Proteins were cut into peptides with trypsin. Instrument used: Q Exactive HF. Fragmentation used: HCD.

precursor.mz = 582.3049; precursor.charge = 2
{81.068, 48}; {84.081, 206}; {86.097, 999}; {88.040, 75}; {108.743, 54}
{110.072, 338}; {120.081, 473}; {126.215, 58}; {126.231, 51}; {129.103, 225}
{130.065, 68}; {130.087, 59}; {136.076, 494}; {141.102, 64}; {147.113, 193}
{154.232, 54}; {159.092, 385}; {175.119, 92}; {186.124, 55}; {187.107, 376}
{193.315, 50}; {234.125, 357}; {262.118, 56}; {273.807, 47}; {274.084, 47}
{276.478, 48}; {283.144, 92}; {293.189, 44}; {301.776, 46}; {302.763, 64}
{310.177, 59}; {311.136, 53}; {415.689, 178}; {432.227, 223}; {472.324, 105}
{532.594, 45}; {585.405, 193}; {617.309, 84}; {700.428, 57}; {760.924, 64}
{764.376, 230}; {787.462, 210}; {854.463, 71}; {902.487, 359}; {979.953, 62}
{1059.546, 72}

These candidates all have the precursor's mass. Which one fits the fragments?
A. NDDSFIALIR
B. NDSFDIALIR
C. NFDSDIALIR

Candidate C.

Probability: 0.99
Fragment ions: 175.119 y1 +R | 472.324 y4 +ALI | 585.405 y5 +I | 700.428 y6 +D | 787.462 y7 +S | 902.487 y8 +D | 262.118 b2 +NF | 234.125 a2 | 86.097 immonium L/I | 88.040 immonium D | 120.081 immonium F